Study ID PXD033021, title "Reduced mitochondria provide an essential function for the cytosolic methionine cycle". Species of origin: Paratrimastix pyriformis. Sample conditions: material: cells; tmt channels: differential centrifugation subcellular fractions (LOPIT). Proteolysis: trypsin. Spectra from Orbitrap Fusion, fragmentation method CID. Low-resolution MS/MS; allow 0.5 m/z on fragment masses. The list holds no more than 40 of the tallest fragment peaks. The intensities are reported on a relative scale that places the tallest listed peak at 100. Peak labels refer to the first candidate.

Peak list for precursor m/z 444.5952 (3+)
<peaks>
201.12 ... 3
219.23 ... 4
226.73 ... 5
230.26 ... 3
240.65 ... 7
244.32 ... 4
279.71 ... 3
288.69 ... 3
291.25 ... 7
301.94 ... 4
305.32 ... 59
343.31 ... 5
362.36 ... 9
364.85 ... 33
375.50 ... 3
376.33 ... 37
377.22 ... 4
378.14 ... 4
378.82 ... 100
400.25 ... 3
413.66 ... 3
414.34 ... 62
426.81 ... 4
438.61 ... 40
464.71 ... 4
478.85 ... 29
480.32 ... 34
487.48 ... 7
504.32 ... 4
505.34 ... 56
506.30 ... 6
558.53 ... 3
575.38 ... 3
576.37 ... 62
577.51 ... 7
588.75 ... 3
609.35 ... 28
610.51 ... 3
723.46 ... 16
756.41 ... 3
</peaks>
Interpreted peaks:
y(1) +K[+229.1629]	376.33
y(2) +E	505.34
y(3) +A	576.37
y(3)++	288.69
y(4) +F	723.46
y(4)++	362.36
y(5)++ +E	426.81
b(1) +[+229.1629]-L	343.31
b(2) +H	480.32
b(2)++	240.65
b(3) +E	609.35
b(3)++	305.32
b(4) +F	756.41
b(4)++	378.82
b(5)++ +A	414.34
b(6)++ +E	478.85
prec-H2O+++	438.61
y(1) 13C	377.22
y(2) 13C	506.30
y(3) 13C	577.51
b(3) 13C	610.51
Candidate: [+229.1629]-LHEFAEK[+229.1629] (prob. 99%)
Molecular formula: C56[13C]8H100N12[15N]2O16; Precursor error: -1.0 ppm; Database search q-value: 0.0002; From protein: Adenylate kinase (PAPYR_6951, A0ABQ8UE67); Residues: 227-233; Species: Paratrimastix pyriformis; Precursor neutral mass: 1330.764 Da; Order taken from the database: none